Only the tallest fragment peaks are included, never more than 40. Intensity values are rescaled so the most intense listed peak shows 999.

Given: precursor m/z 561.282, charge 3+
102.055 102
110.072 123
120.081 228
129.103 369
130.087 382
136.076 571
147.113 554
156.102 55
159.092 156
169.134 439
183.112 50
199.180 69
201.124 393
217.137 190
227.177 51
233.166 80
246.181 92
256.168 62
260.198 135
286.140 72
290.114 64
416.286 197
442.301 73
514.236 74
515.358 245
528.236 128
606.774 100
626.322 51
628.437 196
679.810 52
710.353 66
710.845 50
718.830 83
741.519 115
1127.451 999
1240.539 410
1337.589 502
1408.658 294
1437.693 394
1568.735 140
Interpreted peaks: y1 +K 147.11 | y2 +V 246.18 | y4 +PV 442.30 | y12++ 626.32 | y13 +W 1437.69 | y14 +M 1568.74 | b10 1127.45 | b11 +L 1240.54 | b12 +P 1337.59 | y1-H2O 129.10 | y1-NH3 130.09 | y13-H2O++ 710.35 | y13-NH3++ 710.85 | a2 217.14 | immonium W 159.09
Best candidate: LMWALGQSSDLPVVK plus a calcium ion in place of two protons (+37.947 Da), site not determined (high)
Precursor neutral mass: 1680.824 Da

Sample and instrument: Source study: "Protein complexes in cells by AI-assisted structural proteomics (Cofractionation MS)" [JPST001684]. The origin of the sample is Bacillus subtilis subsp. subtilis str. 168. Sample conditions: strain: 168. Protease used: trypsin. The measurements were made on Q Exactive.